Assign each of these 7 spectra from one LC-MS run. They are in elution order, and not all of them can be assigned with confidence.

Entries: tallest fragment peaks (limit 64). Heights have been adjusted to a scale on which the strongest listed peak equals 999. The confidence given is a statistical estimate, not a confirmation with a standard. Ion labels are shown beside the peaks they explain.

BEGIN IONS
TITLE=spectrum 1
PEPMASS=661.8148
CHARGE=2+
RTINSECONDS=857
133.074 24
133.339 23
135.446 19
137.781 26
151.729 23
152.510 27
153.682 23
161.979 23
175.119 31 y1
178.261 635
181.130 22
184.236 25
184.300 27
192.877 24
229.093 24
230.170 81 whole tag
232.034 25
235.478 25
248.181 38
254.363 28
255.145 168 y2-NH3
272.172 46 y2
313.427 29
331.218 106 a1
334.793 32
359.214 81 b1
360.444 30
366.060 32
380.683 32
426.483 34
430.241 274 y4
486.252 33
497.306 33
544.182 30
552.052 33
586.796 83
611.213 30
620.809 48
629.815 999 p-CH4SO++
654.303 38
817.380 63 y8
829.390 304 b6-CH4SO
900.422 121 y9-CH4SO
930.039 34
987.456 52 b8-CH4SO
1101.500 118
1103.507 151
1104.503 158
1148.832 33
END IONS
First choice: (+229.16)-EM(+15.99)SQGDASPR, more likely than not

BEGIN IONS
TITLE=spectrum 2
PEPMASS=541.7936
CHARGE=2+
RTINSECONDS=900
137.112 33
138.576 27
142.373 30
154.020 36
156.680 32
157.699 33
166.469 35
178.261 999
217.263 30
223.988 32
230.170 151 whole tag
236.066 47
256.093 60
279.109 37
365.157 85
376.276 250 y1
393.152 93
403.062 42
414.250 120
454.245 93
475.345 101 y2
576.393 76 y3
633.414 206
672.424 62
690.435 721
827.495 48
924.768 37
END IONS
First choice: (+42.01)-M(+15.99)VM(+15.99)ATVK(+229.16), about even

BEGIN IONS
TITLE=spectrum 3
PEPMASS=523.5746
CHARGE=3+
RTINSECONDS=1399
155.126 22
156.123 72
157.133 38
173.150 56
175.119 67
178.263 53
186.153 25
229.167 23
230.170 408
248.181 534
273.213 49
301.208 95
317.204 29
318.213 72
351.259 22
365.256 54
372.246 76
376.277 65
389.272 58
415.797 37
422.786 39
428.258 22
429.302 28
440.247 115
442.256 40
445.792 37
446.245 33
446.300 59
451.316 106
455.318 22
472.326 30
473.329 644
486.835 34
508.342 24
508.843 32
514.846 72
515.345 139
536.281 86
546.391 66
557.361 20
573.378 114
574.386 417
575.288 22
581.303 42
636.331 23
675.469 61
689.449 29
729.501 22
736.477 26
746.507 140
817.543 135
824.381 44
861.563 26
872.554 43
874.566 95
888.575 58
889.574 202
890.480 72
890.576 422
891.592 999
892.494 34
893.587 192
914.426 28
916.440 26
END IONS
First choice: no confident match

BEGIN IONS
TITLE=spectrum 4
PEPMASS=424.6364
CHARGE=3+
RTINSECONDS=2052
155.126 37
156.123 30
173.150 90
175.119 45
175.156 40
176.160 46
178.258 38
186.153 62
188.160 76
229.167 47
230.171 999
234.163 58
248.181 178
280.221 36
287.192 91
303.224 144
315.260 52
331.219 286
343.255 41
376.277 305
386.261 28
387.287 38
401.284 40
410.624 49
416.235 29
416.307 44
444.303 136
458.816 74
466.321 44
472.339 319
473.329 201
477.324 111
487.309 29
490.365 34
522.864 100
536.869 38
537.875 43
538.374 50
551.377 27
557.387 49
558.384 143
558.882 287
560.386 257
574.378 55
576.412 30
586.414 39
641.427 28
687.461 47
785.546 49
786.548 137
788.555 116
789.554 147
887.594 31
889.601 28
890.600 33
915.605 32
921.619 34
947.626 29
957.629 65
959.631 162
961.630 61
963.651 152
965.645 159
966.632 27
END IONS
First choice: no peptide assigned

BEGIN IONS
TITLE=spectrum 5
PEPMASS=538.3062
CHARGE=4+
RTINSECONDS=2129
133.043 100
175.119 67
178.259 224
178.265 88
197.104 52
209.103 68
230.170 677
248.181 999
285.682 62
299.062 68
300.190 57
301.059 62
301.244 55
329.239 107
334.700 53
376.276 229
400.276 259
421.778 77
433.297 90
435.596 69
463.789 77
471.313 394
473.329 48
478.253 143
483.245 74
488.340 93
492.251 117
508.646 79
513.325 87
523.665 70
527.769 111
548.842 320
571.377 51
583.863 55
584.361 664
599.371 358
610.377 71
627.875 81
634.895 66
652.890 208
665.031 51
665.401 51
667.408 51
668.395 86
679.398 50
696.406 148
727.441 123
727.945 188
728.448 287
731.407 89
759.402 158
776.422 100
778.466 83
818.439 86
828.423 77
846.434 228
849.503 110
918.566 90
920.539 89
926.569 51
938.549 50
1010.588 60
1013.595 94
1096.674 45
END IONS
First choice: unassigned

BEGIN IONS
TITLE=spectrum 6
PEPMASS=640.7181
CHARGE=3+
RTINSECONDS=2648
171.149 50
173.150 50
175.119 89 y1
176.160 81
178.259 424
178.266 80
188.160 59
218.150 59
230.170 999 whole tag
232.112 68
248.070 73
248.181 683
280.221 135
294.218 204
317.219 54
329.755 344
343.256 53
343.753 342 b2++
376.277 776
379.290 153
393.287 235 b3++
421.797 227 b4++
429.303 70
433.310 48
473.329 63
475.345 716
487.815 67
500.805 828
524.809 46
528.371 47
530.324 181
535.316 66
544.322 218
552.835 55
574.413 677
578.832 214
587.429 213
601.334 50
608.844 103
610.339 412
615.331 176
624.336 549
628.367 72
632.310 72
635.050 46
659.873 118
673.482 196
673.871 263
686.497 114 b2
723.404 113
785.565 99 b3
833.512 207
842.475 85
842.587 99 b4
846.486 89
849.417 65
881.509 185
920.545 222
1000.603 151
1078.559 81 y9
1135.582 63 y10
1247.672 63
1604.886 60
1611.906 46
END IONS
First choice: (+229.16)-VK(+229.16)VGVNRFGC(+57.02)IGR, about even
Apparently also in the isolation window: (+229.16)-K(+229.16)VVGC(+57.02)SC(+57.02)VVVK(+229.16), 3+, precursor 641.39. Ions: 376.277 is y1, 475.345 is y2, 574.413 is y3, 673.482 is y4, 833.512 is y5, 920.545 is y6

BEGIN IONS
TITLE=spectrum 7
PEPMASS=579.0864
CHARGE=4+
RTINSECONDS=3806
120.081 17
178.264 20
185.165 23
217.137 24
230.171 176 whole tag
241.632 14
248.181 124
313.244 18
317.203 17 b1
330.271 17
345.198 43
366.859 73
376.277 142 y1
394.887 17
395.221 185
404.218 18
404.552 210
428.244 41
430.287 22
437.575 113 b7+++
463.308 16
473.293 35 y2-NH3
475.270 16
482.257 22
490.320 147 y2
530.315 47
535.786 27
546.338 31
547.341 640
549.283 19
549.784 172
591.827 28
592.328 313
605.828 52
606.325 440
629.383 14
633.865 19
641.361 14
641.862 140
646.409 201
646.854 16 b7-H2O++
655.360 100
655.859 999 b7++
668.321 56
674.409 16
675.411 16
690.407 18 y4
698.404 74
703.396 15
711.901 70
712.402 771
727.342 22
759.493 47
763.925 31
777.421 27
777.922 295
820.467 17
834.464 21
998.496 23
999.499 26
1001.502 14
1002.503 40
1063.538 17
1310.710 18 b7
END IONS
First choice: (+229.16)-SMK(+229.16)EGRYTVLAENK(+229.16), about even

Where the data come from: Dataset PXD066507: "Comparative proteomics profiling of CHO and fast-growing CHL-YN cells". Material from Cricetulus griseus was analysed. Experimental condition: tmt channels: CHO-K1-IgG cells, CHL-YN-IgG cells, lung tissue (triplicates); fraction: 24. Protease for the digest: trypsin. The instrument was Orbitrap Fusion Lumos, and the fragmentation method was HCD.